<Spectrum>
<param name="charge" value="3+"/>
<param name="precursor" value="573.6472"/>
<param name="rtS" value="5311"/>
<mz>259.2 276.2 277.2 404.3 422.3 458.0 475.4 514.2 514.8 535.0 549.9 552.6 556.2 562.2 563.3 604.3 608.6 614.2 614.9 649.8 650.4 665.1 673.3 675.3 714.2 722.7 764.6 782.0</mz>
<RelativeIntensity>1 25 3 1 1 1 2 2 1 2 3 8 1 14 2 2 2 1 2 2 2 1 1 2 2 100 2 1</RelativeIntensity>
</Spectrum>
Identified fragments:
m/z 276.2: y(2)+
m/z 535.0: b(7)++
m/z 722.7: b(10)++
Suggested sequence: [+229.1629]-VRPEEVEFLDTR
ID confidence: highly likely, 90%
Modifications: a TMT 6/10/11-plex tag on the N-terminus; Chemical formula: C73[13C]4H124N19[15N]O24; Mass error: -0.2 ppm; Explained intensity: 67%; Cleavages seen: 2 of 11; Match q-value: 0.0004; Protein match: Nucleolar and coiled-body phosphoprotein 1 (PAPYR_858, A0ABQ8USZ7); Location: 84-95; Species: Paratrimastix pyriformis; Residues the ladder does not order: V1-E7, F8-D10, T11-R12

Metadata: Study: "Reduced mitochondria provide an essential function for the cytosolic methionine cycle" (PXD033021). The sample material stems from Paratrimastix pyriformis. Sample conditions: material: cells; tmt channels: differential centrifugation subcellular fractions (LOPIT). Cleaved with trypsin. Data were collected with CID fragmentation on Orbitrap Fusion. Fragments were measured at unit resolution, so match them within 0.5 m/z.